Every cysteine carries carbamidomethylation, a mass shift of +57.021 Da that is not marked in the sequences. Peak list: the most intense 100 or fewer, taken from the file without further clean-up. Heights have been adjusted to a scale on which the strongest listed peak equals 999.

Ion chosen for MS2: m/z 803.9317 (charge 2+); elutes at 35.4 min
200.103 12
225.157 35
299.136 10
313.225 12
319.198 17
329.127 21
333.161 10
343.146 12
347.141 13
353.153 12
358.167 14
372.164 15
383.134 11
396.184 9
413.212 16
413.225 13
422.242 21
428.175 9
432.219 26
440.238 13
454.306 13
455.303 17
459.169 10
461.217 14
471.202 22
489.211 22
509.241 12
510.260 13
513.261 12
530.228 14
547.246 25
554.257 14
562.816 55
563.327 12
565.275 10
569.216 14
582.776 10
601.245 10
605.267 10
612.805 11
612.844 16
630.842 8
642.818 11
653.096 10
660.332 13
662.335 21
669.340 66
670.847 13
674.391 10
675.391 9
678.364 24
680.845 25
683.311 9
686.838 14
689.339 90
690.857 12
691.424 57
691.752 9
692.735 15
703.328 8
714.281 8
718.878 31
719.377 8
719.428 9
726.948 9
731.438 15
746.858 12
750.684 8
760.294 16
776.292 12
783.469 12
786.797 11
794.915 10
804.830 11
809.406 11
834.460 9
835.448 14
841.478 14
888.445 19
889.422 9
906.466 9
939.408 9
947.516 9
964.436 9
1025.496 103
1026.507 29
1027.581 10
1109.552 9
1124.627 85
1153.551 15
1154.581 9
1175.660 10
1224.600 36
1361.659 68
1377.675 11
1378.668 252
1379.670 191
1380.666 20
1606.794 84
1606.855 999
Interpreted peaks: 432.219 (y4) | 547.246 (y5) | 660.332 (y6) | 888.445 (y8) | 1025.496 (y9) | 513.261 (y9++) | 1153.551 (y10) | 1224.600 (y11) | 612.805 (y11++) | 669.340 (y12++) | 718.878 (y13++) | 454.306 (b5) | 719.428 (b7) | 834.460 (b8) | 947.516 (b9) | 1175.660 (b11) | 530.228 (y5-NH3) | 691.424 (a7) | 794.915 (p-H2O++) | 1606.855 (p) | 719.377 (y13++ isotope) | 1026.507 (y9 isotope)
Candidate: GIVIAQHDLLDEAGR
Confidence in the match: 90%
Modifications: none; Formula: C69H115N21O23; Theoretical neutral mass: 1605.8475 Da; Error: +0.9 ppm; Bonds covered: 10 of 14; Measured neutral mass: 1605.849 Da

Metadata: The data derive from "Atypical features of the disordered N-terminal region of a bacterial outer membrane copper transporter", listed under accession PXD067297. The sample is from Caulobacter vibrioides NA1000. Recorded for this sample: strain: NA1000; medium: PYE. The digesting enzyme was trypsin. Spectra were acquired on timsTOF Pro.